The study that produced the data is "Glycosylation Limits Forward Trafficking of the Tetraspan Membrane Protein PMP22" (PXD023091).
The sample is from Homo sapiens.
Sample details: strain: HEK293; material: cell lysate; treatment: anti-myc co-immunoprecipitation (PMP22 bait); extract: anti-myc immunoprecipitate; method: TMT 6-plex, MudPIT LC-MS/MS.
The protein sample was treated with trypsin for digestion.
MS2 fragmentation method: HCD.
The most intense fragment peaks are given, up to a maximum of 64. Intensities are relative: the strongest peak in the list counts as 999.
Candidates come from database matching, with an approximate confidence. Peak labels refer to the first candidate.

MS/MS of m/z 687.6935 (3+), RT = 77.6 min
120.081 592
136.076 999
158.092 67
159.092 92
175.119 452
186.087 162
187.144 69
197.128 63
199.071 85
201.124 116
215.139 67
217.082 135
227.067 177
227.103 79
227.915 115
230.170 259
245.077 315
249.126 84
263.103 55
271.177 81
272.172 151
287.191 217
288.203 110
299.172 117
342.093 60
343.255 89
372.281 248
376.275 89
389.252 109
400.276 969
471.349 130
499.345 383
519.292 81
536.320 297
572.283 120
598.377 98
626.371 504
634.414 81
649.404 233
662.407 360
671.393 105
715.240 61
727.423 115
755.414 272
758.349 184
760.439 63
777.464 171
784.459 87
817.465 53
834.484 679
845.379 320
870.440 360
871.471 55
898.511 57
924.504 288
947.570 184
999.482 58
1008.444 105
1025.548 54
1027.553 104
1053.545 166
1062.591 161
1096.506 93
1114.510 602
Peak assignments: 175.119 -> y1 +R | 288.203 -> y2 +I | 389.252 -> y3 +T | 536.320 -> y4 +F | 649.404 -> y5 +I | 777.464 -> y6 +Q | 834.484 -> y7 +G | 947.570 -> y8 +L | 1062.591 -> y9 +D | 287.191 -> b1 +(+229.16)-G | 400.276 -> b2 +L | 626.371 -> b4 +PE | 755.414 -> b5 +E | 870.440 -> b6 +D | 999.482 -> b7 +E | 1114.510 -> b8 +D | 158.092 -> y1-NH3 | 271.177 -> y2-NH3 | 519.292 -> y4-NH3 | 760.439 -> y6-NH3 | 1096.506 -> b8-H2O | 372.281 -> a2 | 598.377 -> a4 | 727.423 -> a5 | 186.087 -> int. GQ | 187.144 -> int. TI-CO | 197.128 -> int. TI-H2O | 215.139 -> int. TI | 217.082 -> int. ED-CO | 227.067 -> int. ED-H2O | 227.103 -> int. PE | 245.077 -> int. ED | 249.126 -> int. FT | 299.172 -> int. LGQ | 715.240 -> int. PEEDED | 120.081 -> immonium F | 230.170 -> cleaved tag
Interpretation: (+229.16)-GLPEEDEDLGQIFTIR, 0.99
Monoisotopic mass: 2060.0629 Da
Mass error: -2.0 ppm
Matched intensity: 65%
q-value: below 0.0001
Taxon: Homo sapiens
Neutral mass: 2060.059 Da
Order not shown by the fragments: P3-E4